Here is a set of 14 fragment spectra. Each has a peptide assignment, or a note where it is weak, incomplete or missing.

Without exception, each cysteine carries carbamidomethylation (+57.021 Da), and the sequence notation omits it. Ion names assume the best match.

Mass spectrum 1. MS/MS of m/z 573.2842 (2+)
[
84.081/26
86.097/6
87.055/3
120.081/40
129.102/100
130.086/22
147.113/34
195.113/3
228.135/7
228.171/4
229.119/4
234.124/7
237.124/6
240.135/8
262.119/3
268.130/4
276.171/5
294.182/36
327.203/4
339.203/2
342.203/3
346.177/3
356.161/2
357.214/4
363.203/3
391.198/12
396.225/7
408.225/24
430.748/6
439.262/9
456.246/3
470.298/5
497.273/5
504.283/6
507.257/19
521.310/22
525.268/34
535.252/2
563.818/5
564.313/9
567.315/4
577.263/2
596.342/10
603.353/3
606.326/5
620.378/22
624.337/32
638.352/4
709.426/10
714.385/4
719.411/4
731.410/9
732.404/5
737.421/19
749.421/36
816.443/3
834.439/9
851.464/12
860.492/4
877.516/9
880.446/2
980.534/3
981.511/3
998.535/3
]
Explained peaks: none made
Putative peptide: unknown

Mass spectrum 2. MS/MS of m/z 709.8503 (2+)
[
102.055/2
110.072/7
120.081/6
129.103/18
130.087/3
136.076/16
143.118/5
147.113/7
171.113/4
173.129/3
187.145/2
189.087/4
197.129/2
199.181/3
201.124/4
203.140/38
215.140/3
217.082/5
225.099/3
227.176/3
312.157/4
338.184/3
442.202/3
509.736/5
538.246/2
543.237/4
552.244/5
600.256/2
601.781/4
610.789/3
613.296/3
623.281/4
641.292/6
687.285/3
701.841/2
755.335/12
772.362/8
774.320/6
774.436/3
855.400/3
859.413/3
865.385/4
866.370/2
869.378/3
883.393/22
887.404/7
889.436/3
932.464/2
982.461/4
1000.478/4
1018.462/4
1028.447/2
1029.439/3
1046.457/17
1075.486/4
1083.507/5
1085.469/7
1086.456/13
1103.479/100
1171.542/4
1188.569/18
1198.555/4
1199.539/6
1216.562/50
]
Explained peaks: none made
Putative peptide: none found

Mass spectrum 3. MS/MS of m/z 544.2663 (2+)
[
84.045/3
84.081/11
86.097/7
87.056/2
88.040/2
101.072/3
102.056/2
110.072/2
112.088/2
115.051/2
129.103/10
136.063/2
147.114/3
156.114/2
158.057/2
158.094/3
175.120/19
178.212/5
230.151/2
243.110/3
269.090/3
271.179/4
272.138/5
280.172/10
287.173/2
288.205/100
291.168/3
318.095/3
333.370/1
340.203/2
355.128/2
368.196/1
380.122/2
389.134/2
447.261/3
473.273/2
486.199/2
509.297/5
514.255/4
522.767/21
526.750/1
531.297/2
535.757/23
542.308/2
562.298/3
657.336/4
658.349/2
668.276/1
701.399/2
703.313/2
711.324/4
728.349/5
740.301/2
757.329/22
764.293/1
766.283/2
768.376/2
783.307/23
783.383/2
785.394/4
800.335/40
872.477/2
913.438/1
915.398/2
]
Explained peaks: none made
Putative peptide: unidentified

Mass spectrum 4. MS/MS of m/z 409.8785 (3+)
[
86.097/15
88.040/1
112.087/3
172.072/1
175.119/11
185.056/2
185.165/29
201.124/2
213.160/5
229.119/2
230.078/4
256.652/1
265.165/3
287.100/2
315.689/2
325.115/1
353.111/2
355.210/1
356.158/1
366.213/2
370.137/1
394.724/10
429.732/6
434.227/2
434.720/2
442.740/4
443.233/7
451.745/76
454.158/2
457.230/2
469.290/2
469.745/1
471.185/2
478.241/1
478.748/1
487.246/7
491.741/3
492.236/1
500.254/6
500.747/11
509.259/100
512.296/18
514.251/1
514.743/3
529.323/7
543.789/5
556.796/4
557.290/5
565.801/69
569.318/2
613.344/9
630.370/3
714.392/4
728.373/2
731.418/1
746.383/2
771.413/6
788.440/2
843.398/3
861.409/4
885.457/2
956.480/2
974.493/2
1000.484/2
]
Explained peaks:
175.119	y1 +R
885.457	y7
443.233	y7^2
500.254	y8^2 +N
556.796	y9^2 +I
229.119	b2 +N(deam)I
434.227	y7-H2O^2
434.720	y7-NH3^2
491.741	y8-NH3^2
88.040	a1
201.124	a2
86.097	Imm-L/I
112.087	Imm-R-NH3
492.236	y8-NH3^2+i
557.290	y9^2+i
Putative peptide: N(deam)INS(ph)VIFALR
Match probability: 60%
Alternative assignments: NIN(deam)S(ph)VIFALR (prob. 25%); something unlisted (prob. 15%)
Same sequence; the site is what is uncertain.

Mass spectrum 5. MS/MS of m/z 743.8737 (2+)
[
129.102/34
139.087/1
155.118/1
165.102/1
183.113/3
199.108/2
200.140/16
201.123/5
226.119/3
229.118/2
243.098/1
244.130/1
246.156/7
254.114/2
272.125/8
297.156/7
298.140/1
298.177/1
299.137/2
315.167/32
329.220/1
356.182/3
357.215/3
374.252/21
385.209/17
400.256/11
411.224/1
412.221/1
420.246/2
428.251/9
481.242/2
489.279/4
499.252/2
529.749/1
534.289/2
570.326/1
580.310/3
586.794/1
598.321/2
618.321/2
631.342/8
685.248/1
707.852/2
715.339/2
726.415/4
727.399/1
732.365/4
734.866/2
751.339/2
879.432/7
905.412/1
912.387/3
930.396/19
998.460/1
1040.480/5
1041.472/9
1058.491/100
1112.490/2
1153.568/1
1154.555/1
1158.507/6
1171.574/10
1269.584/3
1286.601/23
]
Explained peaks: none made
Putative peptide: unknown

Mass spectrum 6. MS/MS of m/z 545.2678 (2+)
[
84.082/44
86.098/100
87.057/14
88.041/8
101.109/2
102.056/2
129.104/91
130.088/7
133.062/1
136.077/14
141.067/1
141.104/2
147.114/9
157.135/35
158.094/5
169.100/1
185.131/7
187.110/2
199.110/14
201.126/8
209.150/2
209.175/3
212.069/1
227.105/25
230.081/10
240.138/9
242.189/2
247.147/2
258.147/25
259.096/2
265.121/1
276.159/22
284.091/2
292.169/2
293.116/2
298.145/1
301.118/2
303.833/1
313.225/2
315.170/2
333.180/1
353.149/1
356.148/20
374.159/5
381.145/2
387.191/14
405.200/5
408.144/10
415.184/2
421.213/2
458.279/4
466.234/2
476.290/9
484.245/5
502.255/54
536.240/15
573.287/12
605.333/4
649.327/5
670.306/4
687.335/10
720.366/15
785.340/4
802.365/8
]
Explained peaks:
147.114	y1 +K
276.159	y2 +E
258.147	b2 +KE
458.279	b4 +IS
129.104	y1-H2O
130.088	y1-NH3
240.138	b2-H2O
101.109	a1
536.240	parent-H2O^2
84.082	Imm-K-NH3
86.098	Imm-L/I
102.056	Imm-E
136.077	Imm-Y
Putative peptide: KEISLY(ph)EK
Match probability: 65%
Alternative assignments: KEIS(ph)LYEK (prob. 30%)
Same sequence; the site is what is uncertain.

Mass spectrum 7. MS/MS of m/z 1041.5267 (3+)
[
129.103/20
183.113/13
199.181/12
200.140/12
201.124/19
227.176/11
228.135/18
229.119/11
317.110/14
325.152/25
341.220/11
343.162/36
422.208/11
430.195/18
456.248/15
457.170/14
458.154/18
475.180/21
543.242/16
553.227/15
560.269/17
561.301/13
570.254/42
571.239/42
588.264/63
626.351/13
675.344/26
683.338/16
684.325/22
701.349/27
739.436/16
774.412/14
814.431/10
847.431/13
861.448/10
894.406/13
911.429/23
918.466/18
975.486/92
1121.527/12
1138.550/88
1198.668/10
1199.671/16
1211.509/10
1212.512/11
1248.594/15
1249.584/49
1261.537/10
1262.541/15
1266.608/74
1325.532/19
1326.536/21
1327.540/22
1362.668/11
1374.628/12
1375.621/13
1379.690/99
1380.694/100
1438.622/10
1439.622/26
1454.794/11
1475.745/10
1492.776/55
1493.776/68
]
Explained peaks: none made
Putative peptide: no peptide assigned

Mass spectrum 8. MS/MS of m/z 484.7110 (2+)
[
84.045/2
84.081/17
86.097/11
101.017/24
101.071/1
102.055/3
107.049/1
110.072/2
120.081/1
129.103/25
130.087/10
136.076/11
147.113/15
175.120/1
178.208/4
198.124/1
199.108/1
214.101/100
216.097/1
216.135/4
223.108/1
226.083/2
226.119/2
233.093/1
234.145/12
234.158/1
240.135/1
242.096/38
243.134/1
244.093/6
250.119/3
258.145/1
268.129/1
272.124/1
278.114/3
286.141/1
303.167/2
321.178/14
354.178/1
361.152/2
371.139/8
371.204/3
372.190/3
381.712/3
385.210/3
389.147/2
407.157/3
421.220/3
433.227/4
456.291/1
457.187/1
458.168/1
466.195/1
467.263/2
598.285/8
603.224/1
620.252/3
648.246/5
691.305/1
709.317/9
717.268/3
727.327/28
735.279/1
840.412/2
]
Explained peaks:
147.113	y1 +K
234.145	y2 +S
321.178	y3 +S
648.246	b4
735.279	b5 +S
129.103	y1-H2O
130.087	y1-NH3
216.135	y2-H2O
303.167	y3-H2O
717.268	b5-H2O
620.252	a4
84.045	Imm-E-H2O
84.081	Imm-K-NH3
102.055	Imm-E
120.081	Imm-F
136.076	Imm-Y
Putative peptide: KY(ph)FESSK
Match probability: 99%
Alternative assignments: -

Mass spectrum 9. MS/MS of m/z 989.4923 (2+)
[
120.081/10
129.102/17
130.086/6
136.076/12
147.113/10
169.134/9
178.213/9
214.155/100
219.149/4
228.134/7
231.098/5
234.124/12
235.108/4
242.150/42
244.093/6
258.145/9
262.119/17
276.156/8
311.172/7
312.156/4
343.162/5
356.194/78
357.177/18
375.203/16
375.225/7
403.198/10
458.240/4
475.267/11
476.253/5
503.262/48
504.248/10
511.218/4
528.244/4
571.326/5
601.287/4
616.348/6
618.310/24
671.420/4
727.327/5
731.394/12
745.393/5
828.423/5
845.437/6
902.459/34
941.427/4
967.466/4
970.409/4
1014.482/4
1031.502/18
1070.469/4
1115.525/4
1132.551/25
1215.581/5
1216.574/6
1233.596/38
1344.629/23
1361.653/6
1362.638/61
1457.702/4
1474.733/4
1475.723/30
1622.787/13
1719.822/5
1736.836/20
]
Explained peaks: none made
Putative peptide: no peptide assigned

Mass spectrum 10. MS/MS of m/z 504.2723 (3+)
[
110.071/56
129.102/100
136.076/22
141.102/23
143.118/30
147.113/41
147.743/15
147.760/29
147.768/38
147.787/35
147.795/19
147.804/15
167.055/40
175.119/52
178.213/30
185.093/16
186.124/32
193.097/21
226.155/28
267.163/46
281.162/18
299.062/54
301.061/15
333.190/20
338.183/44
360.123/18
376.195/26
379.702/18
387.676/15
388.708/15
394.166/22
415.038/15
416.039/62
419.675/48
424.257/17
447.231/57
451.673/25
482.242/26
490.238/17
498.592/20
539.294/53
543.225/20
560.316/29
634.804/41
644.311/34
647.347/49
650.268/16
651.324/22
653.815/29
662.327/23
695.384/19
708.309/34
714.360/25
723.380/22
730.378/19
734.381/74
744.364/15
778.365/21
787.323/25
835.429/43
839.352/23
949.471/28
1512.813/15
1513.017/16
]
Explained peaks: none made
Putative peptide: none found

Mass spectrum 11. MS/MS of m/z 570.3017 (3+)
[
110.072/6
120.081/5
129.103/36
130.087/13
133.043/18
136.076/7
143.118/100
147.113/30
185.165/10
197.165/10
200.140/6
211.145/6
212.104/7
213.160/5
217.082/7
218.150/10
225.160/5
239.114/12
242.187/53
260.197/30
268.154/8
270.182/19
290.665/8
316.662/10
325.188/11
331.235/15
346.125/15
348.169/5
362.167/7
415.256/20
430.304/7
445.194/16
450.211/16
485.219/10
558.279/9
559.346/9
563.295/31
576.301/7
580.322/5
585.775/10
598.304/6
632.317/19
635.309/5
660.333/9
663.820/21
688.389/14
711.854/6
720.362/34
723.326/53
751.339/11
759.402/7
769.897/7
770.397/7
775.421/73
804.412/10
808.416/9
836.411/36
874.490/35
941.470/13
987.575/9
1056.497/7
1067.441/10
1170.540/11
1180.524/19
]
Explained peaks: none made
Putative peptide: not identified

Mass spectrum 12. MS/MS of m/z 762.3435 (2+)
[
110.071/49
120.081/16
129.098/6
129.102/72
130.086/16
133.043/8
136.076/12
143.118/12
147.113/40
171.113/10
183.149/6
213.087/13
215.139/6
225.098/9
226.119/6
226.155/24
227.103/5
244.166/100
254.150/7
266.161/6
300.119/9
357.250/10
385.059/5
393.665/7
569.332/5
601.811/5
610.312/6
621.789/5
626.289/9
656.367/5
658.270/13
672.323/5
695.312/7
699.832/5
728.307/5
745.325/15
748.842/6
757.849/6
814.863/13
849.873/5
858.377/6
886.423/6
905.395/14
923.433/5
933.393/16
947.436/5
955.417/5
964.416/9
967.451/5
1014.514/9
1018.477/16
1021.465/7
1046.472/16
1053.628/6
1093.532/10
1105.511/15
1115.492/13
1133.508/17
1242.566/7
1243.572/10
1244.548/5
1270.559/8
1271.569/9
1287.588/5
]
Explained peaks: none made
Putative peptide: no confident match

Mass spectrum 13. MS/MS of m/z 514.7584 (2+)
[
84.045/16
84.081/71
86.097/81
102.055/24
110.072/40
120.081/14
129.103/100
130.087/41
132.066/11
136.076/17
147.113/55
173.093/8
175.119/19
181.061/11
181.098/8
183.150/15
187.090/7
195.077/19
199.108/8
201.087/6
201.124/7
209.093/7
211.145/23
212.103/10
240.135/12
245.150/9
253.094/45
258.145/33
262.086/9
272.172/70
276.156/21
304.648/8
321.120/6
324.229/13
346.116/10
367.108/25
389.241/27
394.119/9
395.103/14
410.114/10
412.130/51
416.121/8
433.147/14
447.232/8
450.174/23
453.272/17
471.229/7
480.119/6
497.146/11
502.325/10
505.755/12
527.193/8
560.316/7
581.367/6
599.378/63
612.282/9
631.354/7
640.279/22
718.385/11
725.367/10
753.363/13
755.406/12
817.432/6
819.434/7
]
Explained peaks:
147.113	y1 +K
276.156	y2 +E
389.241	y3 +I
502.325	y4 +I
599.378	y5 +P
527.193	b4
640.279	b5 +I
753.363	b6 +I
129.103	y1-H2O
130.087	y1-NH3
258.145	y2-H2O
581.367	y5-H2O
412.130	b3-H2O
612.282	a5
725.367	a6
505.755	parent-H2O^2
324.229	int. PII
453.272	int. PIIE
84.045	Imm-E-H2O
84.081	Imm-K-NH3
86.097	Imm-L/I
102.055	Imm-E
136.076	Imm-Y
Putative peptide: VYS(ph)PIIEK
Match probability: 55%
Alternative assignments: VY(ph)SPIIEK (prob. 45%)
Same sequence; the site is what is uncertain.

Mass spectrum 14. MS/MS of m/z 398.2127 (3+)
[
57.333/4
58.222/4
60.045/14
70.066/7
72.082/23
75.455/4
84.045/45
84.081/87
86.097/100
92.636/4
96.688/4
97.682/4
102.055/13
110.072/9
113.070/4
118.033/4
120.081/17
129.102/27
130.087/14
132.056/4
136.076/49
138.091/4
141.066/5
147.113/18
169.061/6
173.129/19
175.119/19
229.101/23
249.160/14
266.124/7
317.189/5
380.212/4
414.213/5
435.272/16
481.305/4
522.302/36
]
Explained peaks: none made
Putative peptide: unidentified

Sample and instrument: The sample comes from Borreliella burgdorferi. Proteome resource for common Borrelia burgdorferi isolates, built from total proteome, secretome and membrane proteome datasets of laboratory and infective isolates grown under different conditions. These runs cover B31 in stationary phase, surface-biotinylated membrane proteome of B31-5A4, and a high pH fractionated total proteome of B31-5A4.